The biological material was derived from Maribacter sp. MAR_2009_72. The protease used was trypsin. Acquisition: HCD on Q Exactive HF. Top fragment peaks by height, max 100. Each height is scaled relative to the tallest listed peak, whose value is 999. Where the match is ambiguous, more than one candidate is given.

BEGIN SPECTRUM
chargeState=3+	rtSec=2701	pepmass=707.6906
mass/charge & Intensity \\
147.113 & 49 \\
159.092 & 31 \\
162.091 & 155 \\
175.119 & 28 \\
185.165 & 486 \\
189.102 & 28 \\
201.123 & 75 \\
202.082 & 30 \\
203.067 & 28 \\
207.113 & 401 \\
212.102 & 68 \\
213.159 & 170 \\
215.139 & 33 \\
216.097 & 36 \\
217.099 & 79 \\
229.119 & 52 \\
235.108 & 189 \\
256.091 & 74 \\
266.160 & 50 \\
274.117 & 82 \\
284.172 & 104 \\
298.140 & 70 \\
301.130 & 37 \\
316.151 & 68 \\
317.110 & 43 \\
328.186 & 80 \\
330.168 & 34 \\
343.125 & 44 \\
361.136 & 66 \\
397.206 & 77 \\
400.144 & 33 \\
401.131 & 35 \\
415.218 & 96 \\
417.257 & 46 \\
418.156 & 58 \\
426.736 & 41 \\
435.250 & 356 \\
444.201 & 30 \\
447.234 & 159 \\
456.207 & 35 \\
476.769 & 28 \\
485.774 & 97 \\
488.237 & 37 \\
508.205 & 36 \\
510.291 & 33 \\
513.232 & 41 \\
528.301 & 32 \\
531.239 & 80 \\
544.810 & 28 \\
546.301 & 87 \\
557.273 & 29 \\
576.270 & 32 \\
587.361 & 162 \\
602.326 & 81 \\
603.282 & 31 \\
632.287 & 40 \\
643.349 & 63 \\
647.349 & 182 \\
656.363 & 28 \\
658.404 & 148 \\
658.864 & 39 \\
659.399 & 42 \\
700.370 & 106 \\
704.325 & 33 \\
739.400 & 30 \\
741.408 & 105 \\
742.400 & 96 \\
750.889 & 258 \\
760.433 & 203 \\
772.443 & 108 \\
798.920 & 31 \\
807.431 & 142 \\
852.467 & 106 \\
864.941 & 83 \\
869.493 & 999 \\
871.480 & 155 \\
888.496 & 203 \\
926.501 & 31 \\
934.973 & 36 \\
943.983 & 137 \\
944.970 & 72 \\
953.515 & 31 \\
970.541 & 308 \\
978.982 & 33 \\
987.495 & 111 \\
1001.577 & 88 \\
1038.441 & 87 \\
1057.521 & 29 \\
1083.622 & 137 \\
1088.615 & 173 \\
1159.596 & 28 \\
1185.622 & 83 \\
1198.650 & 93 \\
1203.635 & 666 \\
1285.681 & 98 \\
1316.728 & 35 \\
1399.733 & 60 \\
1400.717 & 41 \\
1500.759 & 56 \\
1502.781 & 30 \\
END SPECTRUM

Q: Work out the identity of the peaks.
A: {"147.113": "y1 +K", "417.257": "y3 +NR", "587.361": "y5 +GL", "658.404": "y6 +A", "772.443": "y7 +N", "869.493": "y8 +P", "435.250": "y8^2", "970.541": "y9 +T", "485.774": "y9^2", "1083.622": "y10 +I", "1198.650": "y11 +D", "1285.681": "y12 +S", "643.349": "y12^2", "1399.733": "y13 +N", "700.370": "y13^2", "1500.759": "y14 +T", "750.889": "y14^2", "807.431": "y15^2 +L", "864.941": "y16^2 +D", "943.983": "y18^2 +GT", "987.495": "y19^2 +S", "235.108": "b2 +FS", "508.205": "b5 +GTD", "1038.441": "b10", "852.467": "y8-NH3", "426.736": "y8-NH3^2", "953.515": "y9-NH3", "476.769": "y9-H2O^2", "798.920": "y15-NH3^2", "934.973": "y18-H2O^2", "217.099": "b2-H2O", "274.117": "b3-H2O", "603.282": "b6-H2O", "704.325": "b7-H2O", "978.982": "b19-H2O^2", "207.113": "a2", "201.123": "int. DL-CO", "202.082": "int. NS", "203.067": "int. SD", "212.102": "int. PN", "215.139": "int. LT", "216.097": "int. TN", "229.119": "int. DL", "298.140": "int. SDI-H2O", "316.151": "int. SDI", "317.110": "int. NSD", "330.168": "int. TDL", "361.136": "int. SGTD", "418.156": "int. TNSD"}

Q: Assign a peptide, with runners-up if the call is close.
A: FSGTDLTNSDITPNAGLNRK, probability 99%

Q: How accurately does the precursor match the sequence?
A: Error in ppm: +0.1 (calculated m/z 707.6905).